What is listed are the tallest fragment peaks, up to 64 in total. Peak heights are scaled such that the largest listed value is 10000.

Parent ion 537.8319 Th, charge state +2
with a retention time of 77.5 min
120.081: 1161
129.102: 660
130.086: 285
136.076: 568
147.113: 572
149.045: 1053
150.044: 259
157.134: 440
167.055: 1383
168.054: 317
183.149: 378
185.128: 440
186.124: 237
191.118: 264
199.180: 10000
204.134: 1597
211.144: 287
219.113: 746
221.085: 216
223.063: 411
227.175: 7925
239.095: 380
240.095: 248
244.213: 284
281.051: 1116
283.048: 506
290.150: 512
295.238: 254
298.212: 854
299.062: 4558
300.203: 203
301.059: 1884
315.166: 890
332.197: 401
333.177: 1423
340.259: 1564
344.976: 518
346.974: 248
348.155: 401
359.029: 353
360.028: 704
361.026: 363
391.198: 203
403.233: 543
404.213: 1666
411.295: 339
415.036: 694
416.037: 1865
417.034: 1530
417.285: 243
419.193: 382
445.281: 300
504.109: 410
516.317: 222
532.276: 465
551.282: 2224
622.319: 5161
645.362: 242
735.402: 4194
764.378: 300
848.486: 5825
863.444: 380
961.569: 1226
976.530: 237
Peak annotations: 199.180 a2, 227.175 b2, 848.486 y8, 622.319 y6, 735.402 y7, 551.282 y5, 404.213 y4, 204.134 y2, 340.259 b3, 333.177 y3, 961.569 y9, 120.081 F immonium, 315.166 y3-H2O, 298.212 internal LLA, 219.113 internal AF, 129.102 y1-H2O, 147.113 y1, 403.233 internal LAFA, 290.150 internal AFA, 157.134 internal LA-CO, 185.128 internal LA, 332.197 internal LAF, 348.155 internal FAE, 419.193 internal AFAE, 411.295 internal LLLA, 445.281 internal LLAF, 130.086 y1-NH3, 191.118 internal AF-CO, 186.124 y2-H2O
Putative IDs:
1) ILLLAFAEGK - 0.99
Modifications: none; Formula: C52H87N11O13; Calculated mass: 1073.6485 Da; Mass error: +0.7 ppm; Matched intensity: 69%; Bonds covered: 9 of 9; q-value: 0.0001

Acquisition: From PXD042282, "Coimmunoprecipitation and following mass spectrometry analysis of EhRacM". The analysed material came from Entamoeba histolytica HM-1:IMSS. The sample: strain: HM-1:IMSS; material: trophozoites; genotype: HA-EhRacM overexpression; treatment: DSP crosslinking; medium: BIS medium; extract: anti-HA co-immunoprecipitation eluate. Digestion: trypsin. The data come from Orbitrap Fusion Lumos.